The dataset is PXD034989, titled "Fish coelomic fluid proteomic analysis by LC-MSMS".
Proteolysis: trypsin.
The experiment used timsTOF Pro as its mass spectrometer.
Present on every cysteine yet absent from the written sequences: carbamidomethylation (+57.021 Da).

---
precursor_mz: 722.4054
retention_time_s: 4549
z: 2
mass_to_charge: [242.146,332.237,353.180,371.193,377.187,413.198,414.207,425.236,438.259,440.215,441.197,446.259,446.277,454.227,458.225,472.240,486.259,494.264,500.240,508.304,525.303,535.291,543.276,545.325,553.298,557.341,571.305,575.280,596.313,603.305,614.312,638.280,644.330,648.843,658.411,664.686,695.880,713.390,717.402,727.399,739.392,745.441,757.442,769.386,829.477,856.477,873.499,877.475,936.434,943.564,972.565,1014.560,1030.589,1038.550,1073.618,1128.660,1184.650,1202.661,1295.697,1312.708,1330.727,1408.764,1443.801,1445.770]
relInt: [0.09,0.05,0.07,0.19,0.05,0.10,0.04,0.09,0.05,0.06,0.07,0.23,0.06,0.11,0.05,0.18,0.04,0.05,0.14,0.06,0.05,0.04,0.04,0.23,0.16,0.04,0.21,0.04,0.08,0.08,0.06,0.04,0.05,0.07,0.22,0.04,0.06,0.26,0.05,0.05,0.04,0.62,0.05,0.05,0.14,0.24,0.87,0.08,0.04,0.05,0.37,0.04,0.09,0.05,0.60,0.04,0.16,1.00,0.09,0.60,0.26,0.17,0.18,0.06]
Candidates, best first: {"IQETVQSLVDALK": "secure, 99%"}
Mods: none; Elemental formula: C63H110N16O22; Error: -1.3 ppm; Cleavages seen: 9 of 12
Fragment annotation: 1202.661 y11, 873.499 y8, 745.441 y7, 1073.618 y10, 1312.708 y12-H2O, 972.565 y9, 1330.727 y12, 713.390 precursor-H2O(2+), 856.477 y8-NH3, 545.325 y5, 446.259 y4, 658.411 y6, 571.305 b5, 371.193 b3, 472.240 b4, 1443.801 precursor, 1184.650 y11-H2O, 553.298 b5-H2O, 454.227 b4-H2O, 242.146 b2, 353.180 b3-H2O, 458.225 QETV internal